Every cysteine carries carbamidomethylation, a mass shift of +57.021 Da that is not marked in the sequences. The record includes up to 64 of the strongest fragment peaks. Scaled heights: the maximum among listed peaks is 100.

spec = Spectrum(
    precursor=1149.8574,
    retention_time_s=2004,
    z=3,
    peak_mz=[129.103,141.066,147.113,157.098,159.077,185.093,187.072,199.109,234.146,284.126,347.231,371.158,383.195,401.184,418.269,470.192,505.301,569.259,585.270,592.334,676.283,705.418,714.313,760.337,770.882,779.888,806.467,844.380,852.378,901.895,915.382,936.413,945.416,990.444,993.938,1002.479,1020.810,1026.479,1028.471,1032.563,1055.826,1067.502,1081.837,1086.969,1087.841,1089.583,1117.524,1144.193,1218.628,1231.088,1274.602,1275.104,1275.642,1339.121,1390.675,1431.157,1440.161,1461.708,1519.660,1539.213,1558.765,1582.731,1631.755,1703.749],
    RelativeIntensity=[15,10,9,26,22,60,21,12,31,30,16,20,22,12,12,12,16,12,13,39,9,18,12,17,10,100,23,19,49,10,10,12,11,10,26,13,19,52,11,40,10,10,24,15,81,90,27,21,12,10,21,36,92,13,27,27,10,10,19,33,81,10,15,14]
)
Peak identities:
  147.113 y1
  234.146 y2
  347.231 y3
  418.269 y4
  505.301 y5
  592.334 y6
  705.418 y7
  806.467 y8
  1032.563 y10
  1089.583 y11
  1218.628 y12
  1275.642 y13
  1390.675 y14
  1461.708 y15
  1558.765 y16
  779.888 y16^2
  1002.479 y20^2
  1117.524 y22^2
  1231.088 y24^2
  1274.602 y25^2
  1339.121 y26^2
  1440.161 y27^2
  1539.213 y29^2
  1582.731 y30^2
  1087.841 y31^3
  187.072 b2
  284.126 b3
  371.158 b4
  569.259 b6
  844.380 b15^2
  945.416 b17^2
  993.938 b18^2
  1086.969 b20^2
  129.103 y1-H2O
  770.882 y16-H2O^2
  1431.157 y27-H2O^2
  936.413 b17-H2O^2
  159.077 a2
  1144.193 parent-NH3^3
  157.098 internal PS-CO
  185.093 internal PS
  199.109 internal PT
  383.195 internal PSPT
  401.184 internal PTW[Oxidation]
  470.192 internal PADGE
  585.270 internal PSPTW[Oxidation]
  714.313 internal PSPTW[Oxidation]E
  1275.104 y25^2 isotope
Likeliest peptide: GEPSPTW[Oxidation]ESNITEKDSDPADGEGPETLSSALSK
Probability correct: 0.90
Modified residues: oxidation on W7; Molecular formula: C144H223N37O61; Calculated mass: 3446.5485 Da; Matched intensity: 82%; Cleavages seen: 25 of 32; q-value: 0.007; Species: Homo sapiens; Precursor neutral mass: 3446.550 Da

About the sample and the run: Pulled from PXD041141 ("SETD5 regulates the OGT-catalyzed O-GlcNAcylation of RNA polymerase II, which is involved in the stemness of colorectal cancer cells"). Biological source: Homo sapiens. The sample: material: cells; genotype: overexpression of Flag-tagged SETD5 and OGT; treatment: Thiamet-G (OGA inhibitor); extract: anti-FLAG immunoprecipitation, SETD5 gel band in-gel tryptic digest. Proteins were subjected to digestion with trypsin. Setup: Orbitrap Fusion Lumos, HCD.